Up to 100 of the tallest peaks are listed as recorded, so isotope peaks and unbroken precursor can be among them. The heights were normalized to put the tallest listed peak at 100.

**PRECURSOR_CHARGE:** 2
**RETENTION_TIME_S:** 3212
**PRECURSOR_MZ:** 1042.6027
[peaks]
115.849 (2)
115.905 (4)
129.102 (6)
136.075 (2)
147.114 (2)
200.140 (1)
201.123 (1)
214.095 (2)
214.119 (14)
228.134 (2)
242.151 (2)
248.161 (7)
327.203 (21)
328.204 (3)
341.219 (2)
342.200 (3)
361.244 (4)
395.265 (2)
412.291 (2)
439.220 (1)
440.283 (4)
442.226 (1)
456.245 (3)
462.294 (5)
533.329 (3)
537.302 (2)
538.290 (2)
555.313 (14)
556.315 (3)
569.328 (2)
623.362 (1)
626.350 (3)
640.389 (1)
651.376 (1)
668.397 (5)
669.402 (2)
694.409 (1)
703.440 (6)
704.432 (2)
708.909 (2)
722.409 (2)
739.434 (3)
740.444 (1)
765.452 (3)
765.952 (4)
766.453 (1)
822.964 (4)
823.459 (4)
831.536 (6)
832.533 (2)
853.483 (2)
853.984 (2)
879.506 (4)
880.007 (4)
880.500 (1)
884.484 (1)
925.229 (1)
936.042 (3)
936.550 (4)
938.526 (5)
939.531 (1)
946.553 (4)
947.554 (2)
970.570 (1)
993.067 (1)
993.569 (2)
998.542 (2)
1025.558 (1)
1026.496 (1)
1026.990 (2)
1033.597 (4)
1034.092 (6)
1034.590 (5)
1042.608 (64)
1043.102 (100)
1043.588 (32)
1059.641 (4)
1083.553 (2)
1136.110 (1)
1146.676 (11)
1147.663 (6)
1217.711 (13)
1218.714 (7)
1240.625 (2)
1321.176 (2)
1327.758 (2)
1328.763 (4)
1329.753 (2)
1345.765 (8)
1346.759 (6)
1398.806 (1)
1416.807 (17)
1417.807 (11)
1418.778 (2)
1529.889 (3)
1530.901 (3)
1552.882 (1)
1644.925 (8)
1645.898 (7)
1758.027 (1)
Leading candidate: VNLIDIAQASLDKGLATITK
Conf.: very strong, 99%
Molecular formula: C92H162N24O30 | Theoretical neutral mass: 2083.1889 Da | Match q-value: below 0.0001 | Neutral mass: 2083.191 Da
What each peak is:
  1043.102 precursor++ 13C
  1042.608 precursor++
  327.203 b3+
  1416.807 y14+
  214.119 b2+
  555.313 b5+
  1217.711 y12+
  1417.807 y14+ 13C
  1146.676 y11+
  1345.765 y13+
  1644.925 y16+
  248.161 y2+
  1218.714 y12+ 13C
  1346.759 y13+ 13C
  129.102 y1-H2O+
  831.536 y8+
  703.440 y7+
  1034.092 precursor-NH3++
  668.397 b6+
  1034.590 precursor-NH3++ 13C
  938.526 b9+
  462.294 y4+
  440.283 b4+
  1328.763 y13-NH3+
  823.459 y16++ 13C
  880.007 y17++ 13C
  361.244 y3+
  765.952 y15++ 13C
  946.553 y9+
  822.964 y16++
  879.506 y17++
  1033.597 precursor-H2O++
  1059.641 y10+
  936.550 y18++ 13C
  1530.901 y15+ 13C
  456.245 internal-NLID
  533.329 y5+
  556.315 b5+ 13C
  765.452 y15++
  1529.889 y15+
  342.200 internal-LID
  936.042 y18++
  739.434 b7+
  328.204 b3+ 13C
  832.533 y8+ 13C
  538.290 b5-NH3+
  993.569 y19++ 13C
  853.483 b17-H2O++
  947.554 y9+ 13C
  537.302 b5-H2O+
  341.219 internal-NLI
  722.409 b7-NH3+
  228.134 internal-NL
  853.984 b17-H2O++ 13C
  669.402 b6+ 13C
  1327.758 y13-H2O+
  708.909 y14++
  412.291 a4+
  147.114 y1+
  242.151 internal-GLA
  939.531 b9+ 13C
  651.376 b6-NH3+
  201.123 internal-SL
  993.067 y19++
  1758.027 y17+
  766.453 y15++ 13C2
  1398.806 y14-H2O+
  1025.558 b10+
  200.140 internal-NL-CO

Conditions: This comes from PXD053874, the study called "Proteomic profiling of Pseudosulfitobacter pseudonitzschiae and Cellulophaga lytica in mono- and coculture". Species listed for the study: Cellulophaga lytica and Pseudosulfitobacter pseudonitzschiae. Conditions of this sample: material: cells from agar colonies; medium: RMAR agar (1.2% agar). Enzyme used for proteolysis: trypsin. The mass spectrometer used was Orbitrap Exploris 480, with HCD as the fragmentation method.